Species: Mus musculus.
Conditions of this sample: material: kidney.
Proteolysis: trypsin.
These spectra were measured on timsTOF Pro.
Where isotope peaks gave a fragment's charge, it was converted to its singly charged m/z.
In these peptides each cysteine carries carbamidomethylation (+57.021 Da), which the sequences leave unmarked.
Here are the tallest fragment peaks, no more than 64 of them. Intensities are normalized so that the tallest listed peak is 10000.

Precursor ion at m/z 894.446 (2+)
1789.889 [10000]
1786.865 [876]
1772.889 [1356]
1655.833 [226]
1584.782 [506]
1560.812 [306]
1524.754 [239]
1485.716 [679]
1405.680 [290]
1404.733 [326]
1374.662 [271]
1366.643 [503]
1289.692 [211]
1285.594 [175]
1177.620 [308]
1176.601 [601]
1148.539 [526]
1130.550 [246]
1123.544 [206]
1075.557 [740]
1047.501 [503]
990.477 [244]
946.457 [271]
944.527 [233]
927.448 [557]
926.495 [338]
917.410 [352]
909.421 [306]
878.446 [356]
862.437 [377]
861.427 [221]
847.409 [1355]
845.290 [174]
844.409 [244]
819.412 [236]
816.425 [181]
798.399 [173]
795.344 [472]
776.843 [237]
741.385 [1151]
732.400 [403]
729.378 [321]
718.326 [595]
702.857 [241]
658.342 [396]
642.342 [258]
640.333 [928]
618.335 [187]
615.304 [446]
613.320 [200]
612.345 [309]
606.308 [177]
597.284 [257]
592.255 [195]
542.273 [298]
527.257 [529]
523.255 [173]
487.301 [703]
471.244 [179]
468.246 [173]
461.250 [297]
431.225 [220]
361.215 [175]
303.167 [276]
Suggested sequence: SIYYITGESK[+86.0368]EQVAN (0.90)
Molecular formula: C79H122N18O29
Calculated mass: 1786.8625 Da
Share of listed intensity explained: 23%
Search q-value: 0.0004
Precursor neutral mass: 1786.877 Da
Specificity: one end was not made by the enzyme
Fragment assignments: y3 303.167, y4 431.225, b4 527.257, b5 640.333, b6 741.385, b7 798.399, b14-18^2 819.412, y7-17 844.409, y7 861.427, b8-18 909.421, b8 927.448, y8 990.477, y9 1047.501, y10-18 1130.550, y10 1148.539, b12 1485.716, b13 1584.782, b14 1655.833